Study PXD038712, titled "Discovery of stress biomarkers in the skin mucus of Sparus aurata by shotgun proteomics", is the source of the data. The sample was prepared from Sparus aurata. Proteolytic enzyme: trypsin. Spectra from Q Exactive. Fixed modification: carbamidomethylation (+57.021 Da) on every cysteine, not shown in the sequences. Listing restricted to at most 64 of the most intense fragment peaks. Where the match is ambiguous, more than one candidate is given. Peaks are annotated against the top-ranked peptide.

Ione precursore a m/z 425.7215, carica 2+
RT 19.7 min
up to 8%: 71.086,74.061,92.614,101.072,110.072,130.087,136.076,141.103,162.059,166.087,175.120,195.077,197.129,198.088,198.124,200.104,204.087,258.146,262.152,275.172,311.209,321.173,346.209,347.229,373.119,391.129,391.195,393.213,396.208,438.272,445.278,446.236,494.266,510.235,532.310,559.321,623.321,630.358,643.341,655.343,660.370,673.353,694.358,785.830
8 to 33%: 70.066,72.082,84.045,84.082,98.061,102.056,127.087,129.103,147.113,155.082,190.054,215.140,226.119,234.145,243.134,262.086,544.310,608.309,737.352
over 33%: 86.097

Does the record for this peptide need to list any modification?
Yes. Reportable: oxidation on M4.

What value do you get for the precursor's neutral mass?
849.428 Da [(m/z − 1.00728) × 2].

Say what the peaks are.
84.045 is imm(E-H2O), 84.082 is imm(K-NH3), 86.097 is imm(L/I), 102.056 is imm(E), 129.103 is y1-H2O, 130.087 is y1-NH3, 147.113 is y1, 215.140 is a2, 234.145 is y2, 243.134 is b2, 347.229 is y3, 373.119 is internal-ENM[Oxidation]-H2O, 391.129 is internal-ENM[Oxidation], 494.266 is y4, 544.310 is y5-CH4SO, 608.309 is y5, 673.353 is y6-CH4SO, 737.352 is y6

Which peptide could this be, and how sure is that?
LENM[Oxidation]ISK
ID confidence: near certain
Probable co-eluting peptide: GPAISM[Oxidation]TR, charge 2, m/z 424.72; its peaks: 155.082 is b2, 175.120 is y1, 226.119 is b3, 510.235 is y4, 623.321 is y5, 694.358 is y6